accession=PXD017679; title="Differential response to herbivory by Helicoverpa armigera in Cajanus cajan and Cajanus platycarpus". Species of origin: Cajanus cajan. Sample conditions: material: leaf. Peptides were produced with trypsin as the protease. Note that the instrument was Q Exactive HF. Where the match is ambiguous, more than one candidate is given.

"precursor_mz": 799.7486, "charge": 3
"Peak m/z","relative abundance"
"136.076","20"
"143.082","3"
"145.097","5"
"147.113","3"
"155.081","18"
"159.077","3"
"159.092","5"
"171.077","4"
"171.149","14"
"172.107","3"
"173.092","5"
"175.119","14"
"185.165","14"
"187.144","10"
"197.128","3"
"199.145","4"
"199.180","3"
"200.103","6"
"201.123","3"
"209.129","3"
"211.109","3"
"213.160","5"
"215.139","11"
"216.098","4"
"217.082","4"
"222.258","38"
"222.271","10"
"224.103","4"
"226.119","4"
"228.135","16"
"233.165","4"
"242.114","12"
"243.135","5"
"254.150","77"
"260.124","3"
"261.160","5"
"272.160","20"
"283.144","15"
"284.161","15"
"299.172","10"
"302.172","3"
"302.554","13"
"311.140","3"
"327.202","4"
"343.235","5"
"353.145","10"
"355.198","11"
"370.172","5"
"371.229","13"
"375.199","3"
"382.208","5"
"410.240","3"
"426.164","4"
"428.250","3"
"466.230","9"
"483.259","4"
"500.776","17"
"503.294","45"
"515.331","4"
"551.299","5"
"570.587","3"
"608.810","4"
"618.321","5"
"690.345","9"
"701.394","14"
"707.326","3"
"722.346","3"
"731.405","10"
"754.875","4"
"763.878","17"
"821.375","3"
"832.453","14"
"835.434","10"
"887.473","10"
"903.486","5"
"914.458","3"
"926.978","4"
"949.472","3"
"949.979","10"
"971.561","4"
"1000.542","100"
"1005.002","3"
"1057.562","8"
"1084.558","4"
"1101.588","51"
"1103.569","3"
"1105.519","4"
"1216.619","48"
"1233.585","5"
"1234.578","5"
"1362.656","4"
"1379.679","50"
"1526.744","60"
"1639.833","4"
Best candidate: ATVVQASTIFYDTPATLDKAER
Confidence: very strong
Other contenders: none
Modifications: none
Elemental formula: C106H169N27O36
Intensity explained: 76%
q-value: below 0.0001
From protein: 3-cyanoalanine hydratase (KK1_022337, A0A151TNU5)
Measured neutral mass: 2396.224 Da
Assignments: [(136.076, "immonium Y"), (145.097, "a2"), (155.081, "b2-H2O"), (159.077, "int(AS)"), (171.149, "int(VV-CO)"), (172.107, "int(QA-CO)"), (173.092, "b2"), (175.119, "y1"), (187.144, "int(TI-CO)"), (197.128, "int(TI-H2O)"), (199.145, "int(VV)"), (200.103, "int(QA)"), (201.123, "int(TV)"), (215.139, "int(TI)"), (217.082, "int(DT)"), (228.135, "int(VQ)"), (233.165, "int(IF-CO)"), (242.114, "int(AST-H2O)"), (254.150, "b3-H2O"), (260.124, "int(AST)"), (261.160, "int(IF)"), (272.160, "b3"), (283.144, "int(FY-CO)"), (284.161, "int(STI-H2O)"), (299.172, "int(VQA)"), (302.172, "int(STI)"), (311.140, "int(FY)"), (327.202, "int(VVQ)"), (343.235, "a4"), (371.229, "b4"), (375.199, "y3"), (426.164, "int(FYD)"), (428.250, "int(TVVQ)"), (500.776, "y9^2+"), (503.294, "y4"), (551.299, "y10^2+"), (608.810, "y11^2+"), (618.321, "y5"), (690.345, "y12^2+"), (731.405, "y6"), (754.875, "y13-H2O^2+"), (763.878, "y13^2+"), (832.453, "y7"), (903.486, "y8"), (914.458, "y16^2+"), (949.979, "y17^2+"), (1000.542, "y9"), (1005.002, "y18-H2O^2+"), (1084.558, "y10-NH3"), (1101.588, "y10"), (1216.619, "y11"), (1362.656, "y12-NH3"), (1379.679, "y12"), (1526.744, "y13"), (1639.833, "y14")]